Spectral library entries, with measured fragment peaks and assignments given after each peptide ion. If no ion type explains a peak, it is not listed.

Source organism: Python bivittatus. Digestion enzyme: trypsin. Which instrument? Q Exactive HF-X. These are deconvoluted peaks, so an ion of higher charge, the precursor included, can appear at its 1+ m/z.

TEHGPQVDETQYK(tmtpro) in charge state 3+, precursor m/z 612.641
110.072/14 imm H|136.076/32 imm Y
195.088/4 internal HG|203.103/3 a2
212.103/4 internal TQ-H2O|213.087/6 b2-H2O
215.103/7 internal VD|217.082/5 internal DE-CO
226.119/5 internal PQ|230.114/10 internal TQ
245.077/13 internal DE|283.140/5 internal GPQ
305.214/6 tag ion|317.134/3 b6-NH3++
328.114/10 internal DET-H2O|344.143/3 internal VDE
346.125/4 internal DET|350.146/3 b3-H2O
368.157/11 b3|420.199/5 internal HGPQ
425.178/8 b4|432.695/6 b8++
440.214/4 internal PQVD|451.320/92 y1
614.384/100 y2|622.294/4 a6
632.278/3 b6-H2O|650.289/30 b6
721.363/12 a7|724.432/13 y3-H2O
725.415/18 y3-NH3|731.347/3 b7-H2O
742.442/11 y3|749.358/24 b7
843.490/4 y4|846.375/4 b8-H2O
864.385/26 b8|965.433/4 a9
975.415/3 b9-H2O|993.427/18 b9
1076.464/13 b10-H2O|1094.475/7 b10
1222.531/4 b11
Confidence: very strong

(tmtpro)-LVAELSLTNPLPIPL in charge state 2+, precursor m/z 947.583
211.144/15 y2-H2O|212.103/2 internal NP
216.098/2 internal TN|229.155/100 y2
305.214/2 tag ion|308.197/7 internal PLP
325.187/2 internal NPL|390.304/2 a1
418.298/9 b1|421.280/4 y4-H2O
439.291/4 y4|517.367/11 b2
588.404/8 b3|649.428/1 y6
689.451/2 a4|717.446/27 b4
830.530/32 b5|899.551/30 b6-H2O
917.562/33 b6|1002.650/2 a7
1012.635/23 b7-H2O|1030.646/9 b7
1113.684/24 b8-H2O|1131.694/19 b8
1217.742/3 a9|1227.725/13 b9-H2O
1245.737/20 b9|1342.790/12 b10
1438.845/5 b11-NH3|1455.880/2 b11
1552.928/2 b12
Confidence: very strong

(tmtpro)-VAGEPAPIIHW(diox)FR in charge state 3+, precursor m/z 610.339
110.072/9 imm H|120.081/2 imm F
141.102/8 internal PA-CO|158.092/2 y1-NH3
169.097/6 internal PA|175.119/6 y1
183.149/25 internal PI-CO|187.071/5 internal GE
211.144/14 internal PI|251.150/4 internal IH
258.108/2 internal AGE|305.214/4 tag ion
322.187/5 y2|324.228/2 internal PII
356.135/6 internal HW(diox)|376.288/7 a1
395.703/3 y5++|404.283/25 b1
461.287/2 internal PIIH|469.219/2 internal IHW(diox)
475.320/17 b2|503.203/1 internal HW(diox)F
523.230/25 y3-NH3|532.341/26 b3
540.256/11 y3|633.389/14 a4
660.289/5 y4-NH3|661.384/100 b4
677.315/47 y4|679.357/2 internal PIIHW(diox)
758.436/9 b5|790.399/19 y5
801.479/6 a6|811.464/3 b6-H2O
829.474/24 b6|903.483/6 y6
983.511/2 y7-NH3|1000.536/71 y7
Confidence: strong